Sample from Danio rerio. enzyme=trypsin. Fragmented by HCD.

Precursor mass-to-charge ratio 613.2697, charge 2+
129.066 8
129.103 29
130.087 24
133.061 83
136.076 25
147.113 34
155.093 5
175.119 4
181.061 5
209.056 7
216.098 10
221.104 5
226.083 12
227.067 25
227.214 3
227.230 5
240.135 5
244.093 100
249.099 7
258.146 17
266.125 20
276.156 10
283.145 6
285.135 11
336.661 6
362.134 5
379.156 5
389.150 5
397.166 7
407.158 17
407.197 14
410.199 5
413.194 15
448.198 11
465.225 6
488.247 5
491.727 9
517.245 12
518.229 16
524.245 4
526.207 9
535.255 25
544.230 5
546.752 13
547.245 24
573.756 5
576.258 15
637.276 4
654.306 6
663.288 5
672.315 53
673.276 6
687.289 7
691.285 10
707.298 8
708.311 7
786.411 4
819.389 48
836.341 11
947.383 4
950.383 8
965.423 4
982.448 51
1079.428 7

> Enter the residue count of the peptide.
The peptide has 9 residues.

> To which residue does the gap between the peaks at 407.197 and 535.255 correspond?
Spacing 128.058 -> glutamine (Q), residue mass 128.059.

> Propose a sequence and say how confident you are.
#1 DQYFHQMEK	0.99

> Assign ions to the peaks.
244.093 [b2]; 672.315 [y5]; 982.448 [y7]; 819.389 [y6]; 147.113 [y1]; 129.103 [y1-H2O]; 227.067 [b2-NH3]; 136.076 [imm(Y)]; 535.255 [y4]; 547.245 [y8-NH3(2+)]; 130.087 [y1-NH3]; 266.125 [int(HQ)]; 407.158 [b3]; 258.146 [y2-H2O]; 518.229 [y4-NH3]; 576.258 [int(QYFH)]; 413.194 [int(FHQ)]; 407.197 [y3]; 546.752 [y8-H2O(2+)]; 226.083 [b2-H2O]; 517.245 [y4-H2O]; 285.135 [int(FH)]; 448.198 [int(YFH)]; 276.156 [y2]; 691.285 [b5]; 216.098 [a2]; 526.207 [int(HQME)]; 491.727 [y7(2+)]; 950.383 [b7]; 1079.428 [b8]; 397.166 [int(HQM)]; 673.276 [b5-H2O]; 336.661 [y5(2+)]; 654.306 [y5-H2O]; 663.288 [a5]; 410.199 [y6(2+)]; 389.150 [b3-H2O]; 965.423 [y7-NH3]